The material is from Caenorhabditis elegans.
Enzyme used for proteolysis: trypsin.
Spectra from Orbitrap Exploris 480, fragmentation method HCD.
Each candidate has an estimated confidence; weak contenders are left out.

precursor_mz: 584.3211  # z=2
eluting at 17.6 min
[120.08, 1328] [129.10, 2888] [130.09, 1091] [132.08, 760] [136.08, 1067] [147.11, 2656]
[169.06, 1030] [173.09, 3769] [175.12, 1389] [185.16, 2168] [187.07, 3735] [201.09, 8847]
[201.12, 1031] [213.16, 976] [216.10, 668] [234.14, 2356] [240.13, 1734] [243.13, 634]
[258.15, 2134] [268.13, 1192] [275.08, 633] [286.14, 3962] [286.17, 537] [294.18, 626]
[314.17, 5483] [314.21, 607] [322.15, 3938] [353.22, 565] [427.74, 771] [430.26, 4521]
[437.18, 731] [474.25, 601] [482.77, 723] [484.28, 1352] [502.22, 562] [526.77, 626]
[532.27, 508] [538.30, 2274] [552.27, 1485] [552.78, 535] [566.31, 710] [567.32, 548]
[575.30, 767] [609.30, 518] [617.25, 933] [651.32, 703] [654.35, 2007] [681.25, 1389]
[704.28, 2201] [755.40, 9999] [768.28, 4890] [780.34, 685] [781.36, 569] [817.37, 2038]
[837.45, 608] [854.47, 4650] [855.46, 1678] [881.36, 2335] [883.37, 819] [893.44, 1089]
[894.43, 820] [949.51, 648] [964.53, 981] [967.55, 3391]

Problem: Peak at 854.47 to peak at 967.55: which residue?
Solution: They sit 113.08 apart, and that matches leucine or isoleucine (L/I) (residue mass 113.08).

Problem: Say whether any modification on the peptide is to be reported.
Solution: No, none.

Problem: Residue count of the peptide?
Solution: Length: 11 residues.

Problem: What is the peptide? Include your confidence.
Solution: AELVTSHPSVK 0.99

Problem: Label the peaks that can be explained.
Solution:
y(1)	147.11
y(4)	430.26
y(5)	567.32
y(6)	654.35
y(7)	755.40
y(8)	854.47
y(8)²⁺	427.74
y(9)	967.55
y(9)²⁺	484.28
b(2)	201.09
b(3)	314.17
y(1)-H2O	129.10
y(1)-NH3	130.09
a(2)	173.09
a(3)	286.17
internal LV-CO	185.16
internal VT	201.12
internal LV	213.16
internal EL	243.13

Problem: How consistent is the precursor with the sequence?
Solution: The computed m/z is 584.3220; the error is therefore -1.6 ppm.

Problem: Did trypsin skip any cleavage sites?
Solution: No missed cleavages.

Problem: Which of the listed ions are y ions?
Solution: y1, y4, y5, y6, y7, y8 and y9.

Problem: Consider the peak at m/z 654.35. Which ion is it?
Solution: The ion y(6) accounts for m/z 654.35: the last 6 residues (SHPSVK), charge 1+.